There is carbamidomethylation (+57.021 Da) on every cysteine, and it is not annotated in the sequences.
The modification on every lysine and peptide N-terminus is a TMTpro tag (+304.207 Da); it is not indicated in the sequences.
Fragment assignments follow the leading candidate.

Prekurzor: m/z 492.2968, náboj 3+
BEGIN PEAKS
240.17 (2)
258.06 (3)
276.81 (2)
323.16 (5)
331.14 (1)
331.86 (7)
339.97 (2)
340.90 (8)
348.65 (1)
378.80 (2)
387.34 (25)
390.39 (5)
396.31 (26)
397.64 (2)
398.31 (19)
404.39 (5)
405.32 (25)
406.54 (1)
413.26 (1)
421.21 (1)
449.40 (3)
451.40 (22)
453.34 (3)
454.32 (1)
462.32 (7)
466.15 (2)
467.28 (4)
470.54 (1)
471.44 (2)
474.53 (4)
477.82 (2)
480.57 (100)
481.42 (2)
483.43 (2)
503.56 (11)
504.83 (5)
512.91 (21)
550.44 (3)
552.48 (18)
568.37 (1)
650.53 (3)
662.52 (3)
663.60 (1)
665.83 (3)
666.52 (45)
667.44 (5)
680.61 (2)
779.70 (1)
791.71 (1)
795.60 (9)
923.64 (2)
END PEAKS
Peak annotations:
ion	m/z
y_1 +K	451.40
y_2 +T	552.48
y_5²⁺ +GSI	405.32
b_1 +V	404.39
b_3 +FD	666.52
b_6 +GSI	923.64
b_6²⁺	462.32
b_7²⁺ +T	512.91
y_5-H2O²⁺	396.31
b_6-H2O²⁺	453.34
b_3 13C	667.44
Putative peptide: VFDGSITK (75%) / VSDFGLTK (20%)
More than one sequence is compatible with the scan.
Observed mass: 1473.869 Da

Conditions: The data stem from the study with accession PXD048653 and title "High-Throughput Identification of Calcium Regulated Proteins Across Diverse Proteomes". Material from Homo sapiens was analysed. Experimental condition: strain: HEK293T; material: cell lysate, soluble fraction after heating; treatment: thermal gradient 42-62 °C (PISA). The digest was prepared with trypsin. Setup: Orbitrap Eclipse, CID. Low-resolution MS/MS; allow 0.5 m/z on fragment masses.